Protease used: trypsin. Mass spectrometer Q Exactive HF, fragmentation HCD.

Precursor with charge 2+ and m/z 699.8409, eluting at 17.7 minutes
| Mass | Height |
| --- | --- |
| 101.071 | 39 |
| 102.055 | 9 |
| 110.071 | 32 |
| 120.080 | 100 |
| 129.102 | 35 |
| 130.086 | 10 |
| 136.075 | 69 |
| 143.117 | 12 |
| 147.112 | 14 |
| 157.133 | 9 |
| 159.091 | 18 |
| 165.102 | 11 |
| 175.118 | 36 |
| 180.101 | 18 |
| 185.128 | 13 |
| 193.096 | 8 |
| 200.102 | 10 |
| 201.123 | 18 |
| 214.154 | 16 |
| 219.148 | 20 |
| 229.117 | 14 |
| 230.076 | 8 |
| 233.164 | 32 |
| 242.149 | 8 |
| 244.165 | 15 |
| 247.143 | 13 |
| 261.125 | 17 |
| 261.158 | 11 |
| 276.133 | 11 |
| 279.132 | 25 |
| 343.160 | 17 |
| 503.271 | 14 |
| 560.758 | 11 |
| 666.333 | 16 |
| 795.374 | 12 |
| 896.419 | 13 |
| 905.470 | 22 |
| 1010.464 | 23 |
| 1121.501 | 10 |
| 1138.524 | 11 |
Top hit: IFQNTEYAAWR
Certainty: confident
Alternative assignments: nothing close
Modified residues: none | Elemental formula: C65H91N17O18 | Monoisotopic mass: 1397.6728 Da | Error: -4.0 ppm | Matched intensity: 53%
Annotation: y1 = 175.118; y5 = 666.333; y6 = 795.374; y8 = 1010.464; y9 = 1138.524; b2 = 261.158; b7 = 896.419; y9-NH3 = 1121.501; y9-H2O^2+ = 560.758; a2 = 233.164; internal FQ = 276.133; Q immonium = 101.071; E immonium = 102.055; F immonium = 120.080; Y immonium = 136.075; W immonium = 159.091